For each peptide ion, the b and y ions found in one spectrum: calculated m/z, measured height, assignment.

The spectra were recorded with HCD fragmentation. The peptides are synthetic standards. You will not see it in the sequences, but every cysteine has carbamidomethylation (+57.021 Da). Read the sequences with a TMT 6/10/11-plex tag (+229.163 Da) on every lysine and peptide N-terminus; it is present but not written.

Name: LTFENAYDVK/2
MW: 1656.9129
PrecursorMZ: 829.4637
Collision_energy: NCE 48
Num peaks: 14
343.254 100 b1
376.276 58 y1
444.302 62 b2
475.344 58 y2
590.371 13 y3
591.370 20 b3
720.413 25 b4
753.434 5 y4
824.472 3 y5
834.456 22 b5
905.493 6 b6
938.514 1 y6
1068.556 1 b7
1183.583 4 b8

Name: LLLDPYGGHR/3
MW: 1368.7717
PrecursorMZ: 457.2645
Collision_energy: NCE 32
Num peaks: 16
175.119 17 y1
213.614 3 y4++
295.146 4 y5++
312.178 4 y2
343.254 23 b1
343.672 29 y6++
369.199 6 y3
401.186 2 y7++
426.221 79 y4
456.338 51 b2
569.422 26 b3
589.284 46 y5
684.449 100 b4
686.337 36 y6
781.502 5 b5
801.364 3 y7

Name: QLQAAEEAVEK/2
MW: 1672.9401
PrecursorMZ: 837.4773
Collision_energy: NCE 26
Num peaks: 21
358.229 100 b1
376.276 79 y1
471.313 69 b2
505.318 55 y2
599.371 74 b3
604.387 27 y3
658.867 2 y10++
670.409 49 b4
675.424 44 y4
741.446 37 b5
804.466 38 y5
870.488 35 b6
933.509 31 y6
999.531 33 b7
1004.546 41 y7
1070.568 25 b8
1075.583 45 y8
1169.636 26 b9
1203.642 33 y9
1298.679 29 b10
1316.726 46 y10

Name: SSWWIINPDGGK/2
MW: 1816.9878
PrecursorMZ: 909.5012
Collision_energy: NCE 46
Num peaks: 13
317.202 45 b1
376.276 9 y1
404.234 100 b2
433.297 9 y2
490.319 63 y3
590.314 91 b3
605.346 7 y4
702.398 32 y5
776.393 52 b4
816.441 7 y6
889.477 14 b5
929.525 2 y7
1002.561 2 b6

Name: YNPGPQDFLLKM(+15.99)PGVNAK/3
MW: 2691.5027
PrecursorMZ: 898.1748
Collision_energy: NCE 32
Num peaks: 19
376.276 18 y1
393.234 29 b1
447.313 8 y2
507.276 66 b2
561.356 16 y3
604.329 8 b3
659.899 11 y8++
660.424 11 y4
661.351 11 b4
717.446 5 y5
814.498 100 y6
846.518 18 y11++
866.495 92 b11++
940.013 21 b12++
961.534 8 y7
1001.489 21 b7
1093.624 16 y16++
1150.646 8 y17++
1261.641 8 b9

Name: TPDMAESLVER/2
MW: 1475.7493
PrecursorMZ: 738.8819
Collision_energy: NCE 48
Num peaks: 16
175.119 100 y1
304.162 12 y2
331.218 51 b1
403.230 9 y3
516.314 7 y4
543.298 58 b3
603.346 27 y5
674.338 31 b4
732.389 4 y6
745.375 19 b5
803.426 6 y7
874.418 15 b6
934.466 33 y8
961.450 10 b7
1049.493 4 y9
1146.546 10 y10

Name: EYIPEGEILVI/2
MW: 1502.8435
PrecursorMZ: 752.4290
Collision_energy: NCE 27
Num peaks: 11
132.102 1 y1
231.170 15 y2
344.254 3 y3
522.276 2 b2
635.360 54 b3
861.456 12 b5
869.498 1 y8
918.477 6 b6
1047.520 100 b7
1160.604 43 b8
1273.688 20 b9

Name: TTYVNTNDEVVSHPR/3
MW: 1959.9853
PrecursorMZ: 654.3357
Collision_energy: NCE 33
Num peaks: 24
175.119 5 y1
205.119 3 y3++
248.635 3 y4++
272.172 29 y2
298.169 5 y5++
331.218 3 b1
347.703 6 y6++
409.231 11 y3
432.266 13 b2
469.738 2 y8++
496.263 38 y4
526.760 1 y9++
595.331 100 y5
634.305 2 y11++
694.399 65 y6
808.440 23 b5
823.442 11 y7
909.488 4 b6
938.469 11 y8
1023.531 2 b7
1052.512 5 y9
1138.558 2 b8
1153.560 1 y10
1267.603 3 y11